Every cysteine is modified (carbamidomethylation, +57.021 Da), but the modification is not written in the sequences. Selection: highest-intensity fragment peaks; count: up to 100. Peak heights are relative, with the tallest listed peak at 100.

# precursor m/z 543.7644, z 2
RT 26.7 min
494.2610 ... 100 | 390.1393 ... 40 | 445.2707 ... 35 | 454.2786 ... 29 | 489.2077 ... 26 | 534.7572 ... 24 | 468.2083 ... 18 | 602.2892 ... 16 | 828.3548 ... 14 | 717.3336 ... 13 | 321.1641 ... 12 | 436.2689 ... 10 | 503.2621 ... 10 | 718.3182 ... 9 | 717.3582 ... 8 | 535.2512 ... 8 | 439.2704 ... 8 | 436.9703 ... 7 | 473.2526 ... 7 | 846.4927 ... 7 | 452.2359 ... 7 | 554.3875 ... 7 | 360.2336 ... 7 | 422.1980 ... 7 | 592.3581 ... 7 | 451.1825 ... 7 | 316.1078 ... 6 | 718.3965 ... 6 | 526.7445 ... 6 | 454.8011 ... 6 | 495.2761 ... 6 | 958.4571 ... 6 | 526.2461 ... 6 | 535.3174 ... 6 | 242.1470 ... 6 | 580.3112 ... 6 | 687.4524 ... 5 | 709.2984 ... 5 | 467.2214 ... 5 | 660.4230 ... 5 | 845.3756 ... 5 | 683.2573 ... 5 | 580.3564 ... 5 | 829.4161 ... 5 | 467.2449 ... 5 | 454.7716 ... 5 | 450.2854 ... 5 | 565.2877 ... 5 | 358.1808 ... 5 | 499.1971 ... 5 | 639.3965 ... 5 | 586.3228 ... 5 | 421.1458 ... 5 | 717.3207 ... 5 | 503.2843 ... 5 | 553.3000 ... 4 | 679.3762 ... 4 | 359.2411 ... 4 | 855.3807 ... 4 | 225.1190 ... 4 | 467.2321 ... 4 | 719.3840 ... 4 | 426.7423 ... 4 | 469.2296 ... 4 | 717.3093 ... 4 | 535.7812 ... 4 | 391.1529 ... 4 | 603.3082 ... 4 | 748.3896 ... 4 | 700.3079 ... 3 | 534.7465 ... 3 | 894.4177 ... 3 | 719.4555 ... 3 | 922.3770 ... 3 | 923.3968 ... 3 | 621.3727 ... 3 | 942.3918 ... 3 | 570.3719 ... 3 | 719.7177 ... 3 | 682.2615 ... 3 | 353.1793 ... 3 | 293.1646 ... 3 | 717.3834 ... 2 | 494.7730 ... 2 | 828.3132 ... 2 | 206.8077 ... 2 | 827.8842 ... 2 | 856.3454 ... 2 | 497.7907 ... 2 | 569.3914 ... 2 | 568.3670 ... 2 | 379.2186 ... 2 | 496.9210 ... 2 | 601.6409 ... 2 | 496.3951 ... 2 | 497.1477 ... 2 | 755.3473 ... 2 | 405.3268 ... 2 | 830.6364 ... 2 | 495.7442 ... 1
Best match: QLQDIVY[Phospho]K
ID confidence: 99%
Could also be: none found
Modified residues: phosphorylation on Y7; Mass error: -1.5 ppm; Bond coverage: 6 of 7; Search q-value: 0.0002; Protein's organism: Homo sapiens; Measured neutral mass: 1085.514 Da; Order not shown by the fragments: Y7-K8
Explained peaks:
390.1393  y2
489.2077  y3
602.2892  y4
717.3207  y5
845.3756  y6
958.4571  y7
242.1470  b2
828.3548  y6-NH3
225.1190  b2-NH3
353.1793  b3-NH3
467.2214  b4-H2O
468.2083  b4-NH3
580.3112  b5-H2O
679.3762  b6-H2O
494.7730  parent-H3PO4²⁺
534.7572  parent-H2O²⁺
535.2512  parent-NH3²⁺

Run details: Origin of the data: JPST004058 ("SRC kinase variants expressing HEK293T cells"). Organism(s): Homo sapiens. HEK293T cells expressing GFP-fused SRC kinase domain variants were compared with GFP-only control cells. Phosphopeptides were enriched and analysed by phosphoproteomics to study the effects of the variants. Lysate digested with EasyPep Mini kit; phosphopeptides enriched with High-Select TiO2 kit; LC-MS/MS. Experimental condition: strain: HEK293T; material: cell lysate; extract: TiO2 phosphopeptide enrichment. Digestion enzyme: trypsin.